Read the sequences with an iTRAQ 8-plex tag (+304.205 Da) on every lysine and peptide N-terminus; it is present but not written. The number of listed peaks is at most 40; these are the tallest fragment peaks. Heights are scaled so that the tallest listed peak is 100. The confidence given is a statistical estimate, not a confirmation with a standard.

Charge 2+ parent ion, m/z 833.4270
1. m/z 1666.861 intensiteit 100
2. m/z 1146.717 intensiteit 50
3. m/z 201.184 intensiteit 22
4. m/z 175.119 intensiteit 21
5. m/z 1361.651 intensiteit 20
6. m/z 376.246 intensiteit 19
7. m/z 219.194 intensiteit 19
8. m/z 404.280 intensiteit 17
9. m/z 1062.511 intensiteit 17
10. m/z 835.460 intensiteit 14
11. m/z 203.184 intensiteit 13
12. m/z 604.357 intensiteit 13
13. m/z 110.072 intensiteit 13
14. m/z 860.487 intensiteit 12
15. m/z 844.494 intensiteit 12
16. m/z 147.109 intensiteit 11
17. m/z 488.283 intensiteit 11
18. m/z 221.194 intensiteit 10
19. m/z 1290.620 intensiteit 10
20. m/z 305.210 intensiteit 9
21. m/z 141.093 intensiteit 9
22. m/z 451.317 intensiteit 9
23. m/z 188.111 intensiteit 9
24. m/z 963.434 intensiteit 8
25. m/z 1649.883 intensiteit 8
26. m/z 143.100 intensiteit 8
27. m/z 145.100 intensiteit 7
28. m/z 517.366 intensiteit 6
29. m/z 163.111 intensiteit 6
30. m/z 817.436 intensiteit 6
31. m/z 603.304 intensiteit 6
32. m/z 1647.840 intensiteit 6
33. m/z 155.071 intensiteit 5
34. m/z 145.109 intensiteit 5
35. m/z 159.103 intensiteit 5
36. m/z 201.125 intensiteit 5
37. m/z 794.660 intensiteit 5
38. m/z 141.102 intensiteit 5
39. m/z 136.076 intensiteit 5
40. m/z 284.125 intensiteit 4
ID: ALDVSASDDEIAR
ID confidence: 99%
Formula: C62[13C]7H116N19[15N]O27; Cleavages seen: 6 of 12; From protein: Acylamino-acid-releasing enzyme (APEH, P13798); Position in protein: 181-193; Observed mass: 1664.839 Da
Fragment matches: y1 (175.119), y4 (488.283), y5 (603.304), y9 (963.434), y10 (1062.511), y12 (1290.620), b1 (376.246), b3 (604.357), tag ion (305.210)

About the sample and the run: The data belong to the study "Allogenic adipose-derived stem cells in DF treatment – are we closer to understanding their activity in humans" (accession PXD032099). The sample was sourced from Homo sapiens. Conditions of this sample: material: wound scraping; clinical group: neuropathic diabetic foot ulcer. Digestion was done with trypsin. Acquisition was done on Q Exactive. Fragment peaks have been charge-reduced to 1+ wherever their charge could be determined.